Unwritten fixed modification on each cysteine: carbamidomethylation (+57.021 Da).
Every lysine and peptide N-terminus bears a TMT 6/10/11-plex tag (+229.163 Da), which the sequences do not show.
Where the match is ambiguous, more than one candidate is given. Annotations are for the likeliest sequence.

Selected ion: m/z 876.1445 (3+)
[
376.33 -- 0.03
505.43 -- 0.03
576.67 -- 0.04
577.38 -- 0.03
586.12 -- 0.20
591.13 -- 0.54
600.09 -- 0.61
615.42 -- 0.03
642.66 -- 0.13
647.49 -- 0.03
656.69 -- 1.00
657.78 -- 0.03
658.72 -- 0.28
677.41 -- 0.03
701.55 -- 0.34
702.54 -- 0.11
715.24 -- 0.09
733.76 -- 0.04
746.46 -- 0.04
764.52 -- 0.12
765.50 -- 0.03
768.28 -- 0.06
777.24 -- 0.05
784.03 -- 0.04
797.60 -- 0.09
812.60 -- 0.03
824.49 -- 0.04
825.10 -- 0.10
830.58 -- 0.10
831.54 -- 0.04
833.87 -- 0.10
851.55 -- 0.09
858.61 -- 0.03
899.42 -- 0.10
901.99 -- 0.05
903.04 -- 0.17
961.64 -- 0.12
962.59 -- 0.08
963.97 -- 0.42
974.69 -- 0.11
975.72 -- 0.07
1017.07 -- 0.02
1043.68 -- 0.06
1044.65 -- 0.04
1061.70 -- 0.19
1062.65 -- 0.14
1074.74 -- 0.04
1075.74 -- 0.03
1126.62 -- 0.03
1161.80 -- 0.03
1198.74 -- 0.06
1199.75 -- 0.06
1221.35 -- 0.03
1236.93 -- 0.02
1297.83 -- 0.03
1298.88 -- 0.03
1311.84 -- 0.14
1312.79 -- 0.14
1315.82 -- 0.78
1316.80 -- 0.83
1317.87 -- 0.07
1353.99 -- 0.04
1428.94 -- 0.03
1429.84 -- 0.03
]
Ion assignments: 376.33: y1; 701.55: y4; 830.58: y5; 961.64: y6; 1074.74: y7; 1161.80: y8; 1315.82: y10; 658.72: y10++; 1428.94: y11; 715.24: y11++; 677.41: b5; 764.52: b6; 974.69: b8; 1198.74: b10; 600.09: b10++; 1311.84: b11; 656.69: b11++; 777.24: b14++; 833.87: b15++; 899.42: b16++; 963.97: b17++; 812.60: y5-H2O; 1297.83: y10-H2O; 746.46: b6-H2O; 1043.68: b9-H2O; 591.13: b10-H2O++; 647.49: b11-H2O++; 702.54: y4 iso1; 765.50: b6 iso1; 831.54: y5 iso1; 962.59: y6 iso1; 1044.65: b9-H2O iso1; 1075.74: y7 iso1; 1199.75: b10 iso1; 1312.79: b11 iso1; 1429.84: y11 iso1
Likeliest peptide: TSSATSPISHLPGSLMEPVEK
How sure: high
Modified residues: only the fixed ones
Calculated monoisotopic mass: 2625.4089 Da
Intensity explained: 69%
Bonds covered: 11 of 20
Protein: FAST kinase domain-containing protein 4 (TBRG4, Q969Z0)
Precursor neutral mass: 2625.412 Da
Peptide ends: one end was not made by the enzyme

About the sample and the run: Origin (species): Homo sapiens. The proteins had been digested by trypsin. Tandem mass spectra were obtained on Orbitrap Fusion Lumos by means of CID fragmentation. Fragment masses are of low resolution, good to about 0.5 m/z.